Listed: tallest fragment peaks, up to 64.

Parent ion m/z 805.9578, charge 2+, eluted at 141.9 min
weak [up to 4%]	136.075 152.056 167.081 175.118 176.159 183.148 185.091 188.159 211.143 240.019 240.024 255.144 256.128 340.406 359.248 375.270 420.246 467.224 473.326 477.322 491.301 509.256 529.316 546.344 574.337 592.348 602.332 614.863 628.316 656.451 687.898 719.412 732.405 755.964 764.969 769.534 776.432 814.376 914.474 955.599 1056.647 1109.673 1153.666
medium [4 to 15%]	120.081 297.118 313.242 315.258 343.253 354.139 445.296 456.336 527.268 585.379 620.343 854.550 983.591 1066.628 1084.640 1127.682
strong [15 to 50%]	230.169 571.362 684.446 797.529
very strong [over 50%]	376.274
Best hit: [+229.1629]-ILDILGETC[+47.9847]K[+229.1629]
ID confidence: 0.90
Elemental formula: C64[13C]8H125N13[15N]2O23S
Calculated mass: 1609.9003 Da
Error: +0.5 ppm
Cleavages seen: 9 of 9
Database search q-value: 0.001
Neutral mass: 1609.901 Da
Order taken from the database: none
Fragment matches:
cleaved tag	230.17
a1	315.26
b1	343.25
y1-NH3	359.25
y1	376.27
b2	456.34
y2-H2O	509.26
y2	527.27
b3	571.36
y3	628.32
a4	656.45
b4	684.45
a5	769.53
b5	797.53
y5	814.38
b6	854.55
a7	955.60
b7	983.59
a8	1056.65
b8-H2O	1066.63
b8	1084.64

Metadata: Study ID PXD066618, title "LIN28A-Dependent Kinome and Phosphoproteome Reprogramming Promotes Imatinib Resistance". Taxonomy: Homo sapiens. The sample: material: cells; medium: IMDM with GlutaMAX and 10% fetal bovine serum; extract: pSer/pThr phosphopeptides (Ti4+-IMAC). The protease here was trypsin. Instrument: Q Exactive Plus, HCD.